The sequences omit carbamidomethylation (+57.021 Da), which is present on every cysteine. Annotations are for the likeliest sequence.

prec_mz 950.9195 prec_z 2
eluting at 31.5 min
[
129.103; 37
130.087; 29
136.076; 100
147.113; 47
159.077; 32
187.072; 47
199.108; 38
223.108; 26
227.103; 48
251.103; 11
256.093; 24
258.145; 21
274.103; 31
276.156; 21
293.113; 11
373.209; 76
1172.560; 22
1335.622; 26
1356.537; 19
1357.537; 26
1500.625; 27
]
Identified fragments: imm Y at 136.076 | y3 at 373.209 | int. PE at 227.103 | y1 at 147.113 | b2 at 187.072 | int. TP at 199.108 | y1-H2O at 129.103 | a2 at 159.077 | b3 at 274.103 | y1-NH3 at 130.087 | int. SY-CO at 223.108 | b11 M+1 at 1357.537 | y11 at 1335.622 | b3-H2O at 256.093 | y10 at 1172.560 | y2 at 276.156 | y2-H2O at 258.145 | b11 at 1356.537 | int. SY at 251.103 | int. YE at 293.113
Peptide call: DASYEYMVFLDATPEK, carrying a sodium ion in place of a proton (+21.982 Da) at an undetermined site
Probability correct: 90%
Could also be: none in contention

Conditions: For digestion, trypsin was used. Data acquired on Q Exactive.